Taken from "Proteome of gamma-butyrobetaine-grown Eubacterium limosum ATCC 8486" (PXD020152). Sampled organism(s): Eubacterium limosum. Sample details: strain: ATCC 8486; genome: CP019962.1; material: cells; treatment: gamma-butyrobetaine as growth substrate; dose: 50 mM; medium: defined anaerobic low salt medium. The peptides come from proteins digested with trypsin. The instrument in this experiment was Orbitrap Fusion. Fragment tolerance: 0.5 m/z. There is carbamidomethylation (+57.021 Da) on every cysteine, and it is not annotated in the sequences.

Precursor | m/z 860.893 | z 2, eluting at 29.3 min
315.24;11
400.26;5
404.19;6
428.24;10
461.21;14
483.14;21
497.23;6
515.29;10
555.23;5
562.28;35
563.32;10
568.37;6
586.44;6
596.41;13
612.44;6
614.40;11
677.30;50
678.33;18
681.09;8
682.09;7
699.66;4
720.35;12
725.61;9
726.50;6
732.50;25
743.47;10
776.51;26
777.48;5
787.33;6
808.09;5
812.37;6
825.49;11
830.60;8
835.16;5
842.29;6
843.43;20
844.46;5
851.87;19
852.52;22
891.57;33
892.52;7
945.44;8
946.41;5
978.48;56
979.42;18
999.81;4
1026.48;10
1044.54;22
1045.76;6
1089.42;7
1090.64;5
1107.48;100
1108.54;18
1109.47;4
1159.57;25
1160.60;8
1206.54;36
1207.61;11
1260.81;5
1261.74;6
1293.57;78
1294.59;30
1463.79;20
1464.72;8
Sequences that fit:
#1 AWGLSVESDVDTGNDR: fair, 65%
#2 AWGISVESDVDTGNDR: speculative, 35%
I/L variants: identical fragment masses.
Marked peaks, taking the likeliest candidate:
1107.48: y(10)
1293.57: y(12)
978.48: y(9)
677.30: y(6)
1206.54: y(11)
562.28: y(5)
891.57: y(8)
1294.59: y(12) 13C
776.51: y(7)
732.50: y(14)++
1159.57: b(11)
1044.54: b(10)
1463.79: y(14)
851.87: precursor-H2O++
979.42: y(9) 13C
678.33: y(6) 13C
1108.54: y(10) 13C
461.21: y(4)
596.41: b(6)-H2O
1207.61: y(11) 13C
825.49: y(15)++
315.24: b(3)
614.40: b(6)
515.29: b(5)
1026.48: b(10)-H2O
743.47: b(7)
428.24: b(4)
563.32: y(5) 13C
945.44: b(9)
1160.60: b(11) 13C
1464.72: y(14) 13C
830.60: b(8)
892.52: y(8) 13C
1089.42: y(10)-H2O
404.19: y(3)
586.44: a(6)
812.37: b(8)-H2O
497.23: b(5)-H2O
946.41: b(9) 13C
777.48: y(7) 13C
400.26: a(4)